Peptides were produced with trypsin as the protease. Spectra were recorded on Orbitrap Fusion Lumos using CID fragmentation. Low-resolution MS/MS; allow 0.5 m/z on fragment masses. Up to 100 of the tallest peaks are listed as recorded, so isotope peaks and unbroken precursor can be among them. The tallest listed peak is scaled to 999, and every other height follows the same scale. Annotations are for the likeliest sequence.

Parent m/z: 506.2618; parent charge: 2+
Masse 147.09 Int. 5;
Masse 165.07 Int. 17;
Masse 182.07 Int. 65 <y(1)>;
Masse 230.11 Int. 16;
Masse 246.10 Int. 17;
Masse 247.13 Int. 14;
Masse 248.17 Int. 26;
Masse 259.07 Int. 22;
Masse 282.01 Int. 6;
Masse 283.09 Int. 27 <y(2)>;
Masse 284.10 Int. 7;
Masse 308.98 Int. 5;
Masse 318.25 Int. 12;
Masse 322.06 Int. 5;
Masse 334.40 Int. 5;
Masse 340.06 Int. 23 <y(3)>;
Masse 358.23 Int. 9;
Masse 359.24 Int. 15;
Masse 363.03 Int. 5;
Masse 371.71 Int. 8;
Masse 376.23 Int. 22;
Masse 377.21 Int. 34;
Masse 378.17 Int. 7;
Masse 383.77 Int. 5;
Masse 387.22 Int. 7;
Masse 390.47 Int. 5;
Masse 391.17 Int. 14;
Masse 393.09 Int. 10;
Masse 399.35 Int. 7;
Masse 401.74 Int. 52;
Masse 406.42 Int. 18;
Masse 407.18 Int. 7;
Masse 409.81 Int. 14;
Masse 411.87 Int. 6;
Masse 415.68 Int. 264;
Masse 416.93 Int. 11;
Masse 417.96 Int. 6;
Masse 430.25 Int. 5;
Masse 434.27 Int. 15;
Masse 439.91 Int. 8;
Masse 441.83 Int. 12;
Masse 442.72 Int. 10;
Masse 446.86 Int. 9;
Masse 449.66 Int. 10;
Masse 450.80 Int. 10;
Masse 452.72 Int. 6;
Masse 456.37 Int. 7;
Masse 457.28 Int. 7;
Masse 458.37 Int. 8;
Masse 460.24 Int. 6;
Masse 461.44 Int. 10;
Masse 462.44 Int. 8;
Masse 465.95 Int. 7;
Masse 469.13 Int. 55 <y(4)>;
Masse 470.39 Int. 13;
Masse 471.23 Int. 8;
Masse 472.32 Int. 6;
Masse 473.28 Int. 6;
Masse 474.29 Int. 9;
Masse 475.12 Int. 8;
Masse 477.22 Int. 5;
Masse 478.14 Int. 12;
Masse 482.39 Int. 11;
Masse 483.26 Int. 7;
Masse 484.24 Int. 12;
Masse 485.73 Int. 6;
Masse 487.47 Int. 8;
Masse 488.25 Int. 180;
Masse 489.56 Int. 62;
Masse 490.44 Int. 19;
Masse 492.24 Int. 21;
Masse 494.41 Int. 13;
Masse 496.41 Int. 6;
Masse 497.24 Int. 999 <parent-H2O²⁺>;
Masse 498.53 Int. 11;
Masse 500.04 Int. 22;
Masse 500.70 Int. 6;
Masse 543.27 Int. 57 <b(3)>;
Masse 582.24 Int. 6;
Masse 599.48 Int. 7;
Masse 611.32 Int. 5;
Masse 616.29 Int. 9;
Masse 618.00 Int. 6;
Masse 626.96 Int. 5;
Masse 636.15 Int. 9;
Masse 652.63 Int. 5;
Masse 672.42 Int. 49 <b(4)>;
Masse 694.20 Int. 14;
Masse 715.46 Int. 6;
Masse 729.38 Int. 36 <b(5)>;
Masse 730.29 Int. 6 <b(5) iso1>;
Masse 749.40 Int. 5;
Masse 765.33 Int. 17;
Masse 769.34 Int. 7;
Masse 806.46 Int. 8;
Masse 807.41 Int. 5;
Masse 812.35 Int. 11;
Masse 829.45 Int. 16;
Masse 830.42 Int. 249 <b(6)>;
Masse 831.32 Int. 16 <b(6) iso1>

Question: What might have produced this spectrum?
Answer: (+229.16)-EAIEGTY, probability 98%